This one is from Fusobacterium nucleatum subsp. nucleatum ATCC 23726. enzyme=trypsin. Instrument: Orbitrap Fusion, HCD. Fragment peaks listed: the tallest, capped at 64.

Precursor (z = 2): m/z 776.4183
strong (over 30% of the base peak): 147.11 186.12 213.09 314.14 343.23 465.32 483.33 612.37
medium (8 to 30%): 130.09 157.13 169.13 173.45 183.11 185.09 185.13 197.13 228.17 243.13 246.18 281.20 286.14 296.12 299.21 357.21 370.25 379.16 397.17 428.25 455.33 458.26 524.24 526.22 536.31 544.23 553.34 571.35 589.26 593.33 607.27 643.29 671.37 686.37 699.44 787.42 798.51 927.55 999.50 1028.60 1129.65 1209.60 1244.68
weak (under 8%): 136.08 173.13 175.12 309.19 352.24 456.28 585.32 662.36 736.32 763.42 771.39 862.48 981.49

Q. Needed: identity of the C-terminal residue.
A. Residue: lysine (K).

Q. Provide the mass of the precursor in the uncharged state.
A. A neutral mass of 1550.822 Da follows from (m/z − 1.00728) × 2.

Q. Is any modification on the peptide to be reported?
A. Yes. To be listed: cyclisation to pyroglutamate on the N-terminus.

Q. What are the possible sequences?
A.
- [-17.0265]-QVPDTTEVKIDPVK (0.99)

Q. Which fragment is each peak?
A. y1-NH3+ (130.09); y1+ (147.11); a2+ (183.11); y2-H2O+ (228.17); y2+ (246.18); int(PDT-H2O) (296.12); int(PDT) (314.14); y3+ (343.23); int(EVK) (357.21); int(VKID) (456.28); y4+ (458.26); b5+ (524.24); int(PDTTE) (544.23); y5-H2O+ (553.34); y5+ (571.35); b6-H2O+ (607.27); int(PDTTEV) (643.29); y12-H2O++ (662.36); y12++ (671.37); y6+ (699.44); b7-H2O+ (736.32); y7+ (798.51); y8+ (927.55); b9+ (981.49); y9+ (1028.60); y10+ (1129.65); b11+ (1209.60); y11+ (1244.68)

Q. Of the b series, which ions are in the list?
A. b5, b9 and b11.